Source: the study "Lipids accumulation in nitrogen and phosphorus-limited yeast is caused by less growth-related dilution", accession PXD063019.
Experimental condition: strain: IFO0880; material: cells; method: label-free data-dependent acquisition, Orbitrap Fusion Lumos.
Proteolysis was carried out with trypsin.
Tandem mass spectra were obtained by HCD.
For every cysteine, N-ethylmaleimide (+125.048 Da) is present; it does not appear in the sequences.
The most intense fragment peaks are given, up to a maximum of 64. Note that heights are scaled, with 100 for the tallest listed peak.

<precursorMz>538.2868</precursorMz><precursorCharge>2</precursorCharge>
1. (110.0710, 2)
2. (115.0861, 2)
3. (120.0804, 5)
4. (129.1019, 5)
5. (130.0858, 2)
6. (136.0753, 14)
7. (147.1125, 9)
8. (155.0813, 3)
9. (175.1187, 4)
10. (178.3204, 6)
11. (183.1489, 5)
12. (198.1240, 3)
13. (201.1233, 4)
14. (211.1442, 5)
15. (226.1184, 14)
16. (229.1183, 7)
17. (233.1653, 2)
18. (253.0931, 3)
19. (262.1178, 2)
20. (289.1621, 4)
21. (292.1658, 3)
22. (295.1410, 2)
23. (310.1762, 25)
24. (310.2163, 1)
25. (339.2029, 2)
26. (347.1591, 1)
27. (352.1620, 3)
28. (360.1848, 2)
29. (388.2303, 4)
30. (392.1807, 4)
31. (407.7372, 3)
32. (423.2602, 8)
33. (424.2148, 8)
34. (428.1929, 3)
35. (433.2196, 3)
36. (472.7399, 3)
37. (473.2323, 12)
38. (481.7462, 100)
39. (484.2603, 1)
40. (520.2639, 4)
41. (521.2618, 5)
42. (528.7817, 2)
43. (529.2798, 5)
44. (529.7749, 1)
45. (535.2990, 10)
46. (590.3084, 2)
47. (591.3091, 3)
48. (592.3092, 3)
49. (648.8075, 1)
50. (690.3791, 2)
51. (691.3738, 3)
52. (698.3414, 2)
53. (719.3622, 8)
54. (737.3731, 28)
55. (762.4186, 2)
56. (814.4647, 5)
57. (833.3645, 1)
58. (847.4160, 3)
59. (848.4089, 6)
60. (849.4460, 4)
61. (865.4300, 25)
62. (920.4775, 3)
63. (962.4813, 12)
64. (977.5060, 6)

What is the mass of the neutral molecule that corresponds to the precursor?
1074.559 Da; that is (m/z − 1.00728) times 2.

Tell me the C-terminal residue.
Arginine, symbol R.

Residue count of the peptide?
Number of residues: 8.

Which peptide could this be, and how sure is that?
IPQW[Oxidation]FVNR
Probability correct: 0.90

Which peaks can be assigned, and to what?
481.7462 -> y7++, 737.3731 -> y5, 865.4300 -> y6, 226.1184 -> int(PQ), 962.4813 -> y7, 473.2323 -> y7-NH3++, 535.2990 -> y4, 848.4089 -> y6-NH3, 529.2798 -> p-H2O++, 120.0804 -> Imm-F, 183.1489 -> a2, 211.1442 -> b2, 289.1621 -> y2, 175.1187 -> y1, 388.2303 -> y3, 433.2196 -> y6++, 428.1929 -> int(PQW[Oxidation]), 198.1240 -> int(PQ-CO), 339.2029 -> b3, 529.7749 -> p-NH3++